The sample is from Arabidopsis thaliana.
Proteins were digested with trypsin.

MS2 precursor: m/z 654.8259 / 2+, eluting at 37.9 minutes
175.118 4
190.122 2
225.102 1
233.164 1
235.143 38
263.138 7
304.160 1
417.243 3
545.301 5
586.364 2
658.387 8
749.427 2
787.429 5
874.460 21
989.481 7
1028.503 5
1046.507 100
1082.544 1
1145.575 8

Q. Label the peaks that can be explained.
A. 175.12 [y1] | 304.16 [y2] | 417.24 [y3] | 545.30 [y4] | 658.39 [y5] | 787.43 [y6] | 874.46 [y7] | 989.48 [y8] | 1046.51 [y9] | 1145.58 [y10] | 263.14 [b2] | 1028.50 [y9-H2O] | 235.14 [a2]

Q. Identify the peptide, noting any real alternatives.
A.
#1 YVGDSELQLER (prob. 99%)

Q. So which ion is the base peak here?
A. At m/z 1046.507 the ion is y9, which denotes the last 9 residues (GDSELQLER), charge 1+.

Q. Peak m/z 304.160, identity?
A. Ion y2 is the peak at m/z 304.160: the last 2 residues (ER), charge 1+.

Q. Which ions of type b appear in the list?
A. b2.